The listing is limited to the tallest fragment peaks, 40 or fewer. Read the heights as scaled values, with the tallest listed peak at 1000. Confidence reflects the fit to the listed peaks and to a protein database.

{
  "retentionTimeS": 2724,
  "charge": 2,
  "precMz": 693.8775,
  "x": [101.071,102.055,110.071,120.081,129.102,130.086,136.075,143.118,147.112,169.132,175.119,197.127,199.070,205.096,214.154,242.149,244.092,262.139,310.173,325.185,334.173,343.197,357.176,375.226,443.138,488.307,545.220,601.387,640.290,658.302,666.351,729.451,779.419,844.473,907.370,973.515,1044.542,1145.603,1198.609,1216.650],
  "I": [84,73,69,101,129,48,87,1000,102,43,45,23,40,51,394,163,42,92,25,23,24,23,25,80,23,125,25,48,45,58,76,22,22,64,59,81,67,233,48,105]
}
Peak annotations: imm Q (101.071), imm E (102.055), y1-H2O (129.102), y1-NH3 (130.086), a1 (143.118), y1 (147.112), a2 (214.154), b2 (242.149), int DQ (244.092), y2 (262.139), b3-H2O (325.185), b3 (343.197), int DQI (357.176), y3 (375.226), y4 (488.307), y5 (601.387), b6-H2O (640.290), b6 (658.302), y6 (729.451), y7 (844.473), y8 (973.515), y9 (1044.542), y10 (1145.603), y11 (1216.650)
Top hit: [Carbamidomethyl]-IATAEDQILLDK (confidence 0.85) / something else (confidence 0.15)
Mods: carbamidomethylation on the N-terminus | Molecular formula: C60H103N15O22 | Calculated mass: 1385.7402 Da | Precursor mass error: +0.2 ppm | Matched intensity: 80% | Backbone bonds with an ion: 11 of 11 | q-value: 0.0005 | Precursor neutral mass: 1385.740 Da

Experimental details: The peptides result from digestion with trypsin. Spectra from Q Exactive, fragmentation method HCD.